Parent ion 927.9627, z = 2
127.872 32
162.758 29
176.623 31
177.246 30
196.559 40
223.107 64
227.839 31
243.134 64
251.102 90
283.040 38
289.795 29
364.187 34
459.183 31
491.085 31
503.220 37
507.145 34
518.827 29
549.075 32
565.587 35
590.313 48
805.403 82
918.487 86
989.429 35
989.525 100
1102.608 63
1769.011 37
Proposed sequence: SYLEMEIALSQDQISK, good
Elemental formula: C80H131N19O29S; Theoretical neutral mass: 1853.9081 Da; Bond coverage: 7 of 15; Protein: Reticulon (RTN1, A0A671WDV1); Protein positions: 618-633; Order not fixed by the main ion series: S1-Y2, E4-E6, S10-Q11, D12-K16
Fragment matches: 223.107 a2; 243.134 internal-LE; 251.102 b2; 364.187 b3; 459.183 internal-SQDQ; 503.220 internal-LEME; 590.313 y5; 805.403 y7; 918.487 y8; 989.525 y9; 1102.608 y10

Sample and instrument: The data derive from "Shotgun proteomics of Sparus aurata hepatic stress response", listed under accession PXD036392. Derived from Sparus aurata. Proteins were digested with trypsin. Run on Q Exactive.